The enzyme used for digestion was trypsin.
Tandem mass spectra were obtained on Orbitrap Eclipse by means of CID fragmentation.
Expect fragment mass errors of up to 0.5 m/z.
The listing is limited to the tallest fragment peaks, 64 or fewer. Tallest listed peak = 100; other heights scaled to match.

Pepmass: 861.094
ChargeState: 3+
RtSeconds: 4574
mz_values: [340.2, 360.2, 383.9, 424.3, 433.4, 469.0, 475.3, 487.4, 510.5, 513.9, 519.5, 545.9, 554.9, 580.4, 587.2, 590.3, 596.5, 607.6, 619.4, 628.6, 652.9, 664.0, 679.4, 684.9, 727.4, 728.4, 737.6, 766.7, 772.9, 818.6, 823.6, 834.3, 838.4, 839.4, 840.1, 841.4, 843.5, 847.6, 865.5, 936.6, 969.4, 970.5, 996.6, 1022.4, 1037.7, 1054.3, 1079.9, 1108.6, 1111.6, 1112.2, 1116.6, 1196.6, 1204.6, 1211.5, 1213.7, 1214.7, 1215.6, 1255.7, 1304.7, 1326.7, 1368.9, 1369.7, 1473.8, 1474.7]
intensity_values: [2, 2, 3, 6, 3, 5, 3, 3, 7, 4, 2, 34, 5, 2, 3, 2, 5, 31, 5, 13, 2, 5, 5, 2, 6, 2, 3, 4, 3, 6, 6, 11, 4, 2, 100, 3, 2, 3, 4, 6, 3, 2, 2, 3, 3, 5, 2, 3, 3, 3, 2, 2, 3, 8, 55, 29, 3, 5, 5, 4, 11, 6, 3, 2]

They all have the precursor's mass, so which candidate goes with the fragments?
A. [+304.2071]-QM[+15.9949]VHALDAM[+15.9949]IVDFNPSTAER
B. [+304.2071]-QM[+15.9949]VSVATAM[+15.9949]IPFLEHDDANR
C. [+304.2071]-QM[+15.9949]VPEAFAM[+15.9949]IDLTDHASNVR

Candidate B.

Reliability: 0.99
What each peak is:
m/z 360.2: y3
m/z 433.4: b1
m/z 475.3: y4
m/z 580.4: b2
m/z 590.3: y5
m/z 607.6: y10²⁺
m/z 628.6: b9²⁺
m/z 664.0: y11²⁺
m/z 679.4: b3
m/z 684.9: b10²⁺
m/z 727.4: y6
m/z 737.6: y12²⁺
m/z 772.9: y13²⁺
m/z 823.6: y14²⁺
m/z 838.4: y7-H2O
m/z 847.6: b5-H2O
m/z 865.5: b5
m/z 936.6: b6
m/z 969.4: y8
m/z 996.6: b15²⁺
m/z 1037.7: b7
m/z 1054.3: b16²⁺
m/z 1108.6: b8
m/z 1111.6: b17²⁺
m/z 1116.6: y9
m/z 1213.7: y10
m/z 1214.7: y10+i
m/z 1255.7: b9
m/z 1326.7: y11
m/z 1368.9: b10
m/z 1369.7: b10+i
m/z 1473.8: y12
m/z 1474.7: y12+i